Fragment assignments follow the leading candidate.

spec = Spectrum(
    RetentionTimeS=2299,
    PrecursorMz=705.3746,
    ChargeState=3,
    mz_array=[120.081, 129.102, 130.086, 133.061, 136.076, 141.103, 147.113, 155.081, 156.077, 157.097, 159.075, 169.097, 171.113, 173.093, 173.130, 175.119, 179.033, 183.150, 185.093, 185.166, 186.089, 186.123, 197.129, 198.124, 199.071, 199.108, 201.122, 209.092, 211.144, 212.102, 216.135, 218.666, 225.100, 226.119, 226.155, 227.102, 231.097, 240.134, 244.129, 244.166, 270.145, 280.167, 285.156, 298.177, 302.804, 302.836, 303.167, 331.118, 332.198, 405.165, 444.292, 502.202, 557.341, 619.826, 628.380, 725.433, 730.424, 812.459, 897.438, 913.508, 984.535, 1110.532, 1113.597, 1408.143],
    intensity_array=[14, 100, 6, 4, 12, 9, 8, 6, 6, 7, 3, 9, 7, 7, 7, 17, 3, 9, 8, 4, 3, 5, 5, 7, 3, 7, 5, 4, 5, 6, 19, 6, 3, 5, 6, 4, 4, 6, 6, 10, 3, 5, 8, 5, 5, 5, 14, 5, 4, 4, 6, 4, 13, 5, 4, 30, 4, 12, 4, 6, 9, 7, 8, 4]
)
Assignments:
ion	m/z
y1	175.119
y5	557.341
y6	628.380
y7	725.433
y8	812.459
y9	913.508
y10	984.535
y11	1113.597
b2	216.135
b3	303.167
b2-H2O	198.124
b2-NH3	199.108
b3-H2O	285.156
int(APT)	270.145
int(SPL-H2O)	280.167
int(SPL)	298.177
First choice: SKSPLSASDKEATSPAPTAIR, 99%
Modifications: none | Molecular formula: C89H152N26O33 | Theoretical neutral mass: 2113.1015 Da | Mass error: +0.2 ppm | Explained intensity: 31% | Bond coverage: 10 of 20 | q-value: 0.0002 | Precursor neutral mass: 2113.102 Da | Stretches of unproven order: S1-K2, P4-K10, P17-I20

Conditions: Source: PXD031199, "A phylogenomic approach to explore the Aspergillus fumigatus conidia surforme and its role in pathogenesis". The protein sample was treated with trypsin for digestion. The instrument was Q Exactive HF.